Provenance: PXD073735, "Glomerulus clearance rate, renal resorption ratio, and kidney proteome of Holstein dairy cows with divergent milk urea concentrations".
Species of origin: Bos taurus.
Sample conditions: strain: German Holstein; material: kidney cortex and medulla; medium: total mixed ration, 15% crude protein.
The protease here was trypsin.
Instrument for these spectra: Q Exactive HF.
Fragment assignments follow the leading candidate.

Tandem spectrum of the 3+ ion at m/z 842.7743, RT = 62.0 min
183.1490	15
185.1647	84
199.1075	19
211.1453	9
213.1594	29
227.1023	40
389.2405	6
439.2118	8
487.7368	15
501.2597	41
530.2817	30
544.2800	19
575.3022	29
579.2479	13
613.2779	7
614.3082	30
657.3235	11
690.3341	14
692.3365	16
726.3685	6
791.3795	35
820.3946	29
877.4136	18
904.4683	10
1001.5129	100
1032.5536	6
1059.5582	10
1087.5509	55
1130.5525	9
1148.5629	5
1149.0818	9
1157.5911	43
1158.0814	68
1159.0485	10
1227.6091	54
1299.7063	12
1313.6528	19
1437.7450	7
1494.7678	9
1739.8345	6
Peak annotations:
389.2405 → y3
575.3022 → y5
690.3341 → y6
791.3795 → y7
904.4683 → y8
1001.5129 → y9
501.2597 → y9++
1130.5525 → y10
1227.6091 → y11
614.3082 → y11++
1437.7450 → y13
1494.7678 → y14
1157.5911 → y21++
213.1594 → b2
1032.5536 → b9
1299.7063 → b12
1148.5629 → y21-H2O++
185.1647 → a2
183.1490 → internal IP-CO
199.1075 → internal PE-CO
211.1453 → internal IP
227.1023 → internal PE
579.2479 → internal PSQEH
613.2779 → internal PITN(+0.98)GE
692.3365 → internal PSQEHL
Putative peptide: VIPSQEHLQGPLPEPITN(+0.98)GEIEK
ID confidence: very high
Could also be: none close
Calculated mass: 2525.3013 Da | Precursor error: -0.1 ppm | Explained intensity: 67% | Backbone bonds with an ion: 11 of 22 | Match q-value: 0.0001 | Protein match: Na(+)/H(+) exchange regulatory cofactor NHE-RF1 (NHERF1, Q3SZK8) | Species: Bos taurus | Residues whose order the peaks leave open: V1-I2, P3-Q9, P11-L12, G19-E20, I21-K23